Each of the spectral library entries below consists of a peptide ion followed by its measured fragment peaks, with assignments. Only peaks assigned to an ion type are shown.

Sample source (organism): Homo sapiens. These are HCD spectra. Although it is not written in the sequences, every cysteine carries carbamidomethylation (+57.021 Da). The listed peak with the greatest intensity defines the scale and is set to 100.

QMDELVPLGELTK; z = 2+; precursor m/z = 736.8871
102.055 2 Imm-E
104.053 2 Imm-M
129.102 2 y1-H2O
130.086 2 y1-NH3
147.113 7 y1
183.149 2 internal PL-CO
211.144 4 internal PL
215.138 7 internal LT
232.111 10 a2
242.096 2 b2-H2O
243.080 7 b2-NH3
243.134 6 internal EL
245.076 28 internal DE
248.160 7 y2
260.105 5 b2
300.155 2 internal LGE
357.121 8 b3-H2O
358.106 13 b3-NH3
358.159 8 internal DEL
361.244 6 y3
397.206 9 internal PLGE
486.162 7 b4-H2O
487.149 27 b4-NH3
489.203 2 internal MDEL
504.175 5 b4
510.291 6 internal PLGEL
547.305 9 y5
599.249 9 b5-H2O
600.230 10 b5-NH3
611.337 2 internal PLGELT
617.257 5 b5
660.391 2 y6
698.317 11 b6-H2O
727.879 26 precursor-H2O^2+
739.425 4 y7-H2O
757.443 100 y7
856.511 23 y8
969.595 8 y9
1094.508 2 b10-H2O
1098.642 4 y10
1213.661 14 y11
Confidence: secure

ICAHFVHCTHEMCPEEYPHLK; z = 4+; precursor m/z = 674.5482
246.128 21 a2
260.197 24 y2
274.121 28 b2
397.255 32 y3
464.870 35 b11^3+
494.308 100 y4
506.757 54 y8^2+
561.894 19 b13^3+
562.225 32 b13^3+ isotope
586.769 18 y9^2+
629.290 16 b5
657.375 36 y5
696.797 74 b11^2+
728.353 18 b6
762.316 50 b12^2+
768.400 17 y6-H2O
785.349 19 y12^2+
786.415 57 y6
842.333 61 b13^2+
861.368 25 y20^3+
897.439 17 y7-H2O
915.457 30 y7
1012.509 97 y8
1019.897 19 b16^2+
1107.474 18 y17^2+
Confidence: secure